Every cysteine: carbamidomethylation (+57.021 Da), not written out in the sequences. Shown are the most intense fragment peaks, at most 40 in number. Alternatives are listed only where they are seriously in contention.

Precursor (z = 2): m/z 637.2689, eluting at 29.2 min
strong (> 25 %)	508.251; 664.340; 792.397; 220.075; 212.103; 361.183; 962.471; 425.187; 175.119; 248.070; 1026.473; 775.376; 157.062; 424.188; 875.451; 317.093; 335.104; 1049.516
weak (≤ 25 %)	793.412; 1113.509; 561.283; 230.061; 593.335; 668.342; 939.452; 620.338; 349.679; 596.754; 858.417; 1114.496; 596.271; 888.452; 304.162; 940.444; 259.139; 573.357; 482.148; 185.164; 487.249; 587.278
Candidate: CSSM[Oxidation]QK[Formyl]FGER
Match confidence: fairly high
Runners-up: none
Modified residues: oxidation on M4 and formylation on K6 | Formula: C50H80N16O19S2 | Theoretical neutral mass: 1272.5227 Da | Error: +0.4 ppm | Share of listed intensity explained: 62% | Backbone bonds with an ion: 9 of 9 | From protein: Albumin (Alb, P07724) | Precursor neutral mass: 1272.523 Da | Residues whose order the peaks leave open: none
Identified fragments: {"y1+": 175.12, "y2+": 304.16, "y3+": 361.18, "y4+": 508.25, "y5+": 664.34, "y6+": 792.40, "y7+": 939.45, "y8+": 1026.47, "y9+": 1113.51, "b2+": 248.07, "b3+": 335.10, "y6-NH3+": 775.38, "y8-CH4SO+": 962.47, "b2-H2O+": 230.06, "b3-H2O+": 317.09, "a2+": 220.08}

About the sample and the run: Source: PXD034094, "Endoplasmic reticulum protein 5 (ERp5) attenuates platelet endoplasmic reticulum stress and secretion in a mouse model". The sample comes from Mus musculus. The sample: genotype: wild type; material: platelet releasate; treatment: thrombin 0.5 U/ml; time: 5 min; sex: male. Enzyme used for proteolysis: trypsin. Fragment spectra were generated by HCD and measured on Q Exactive HF.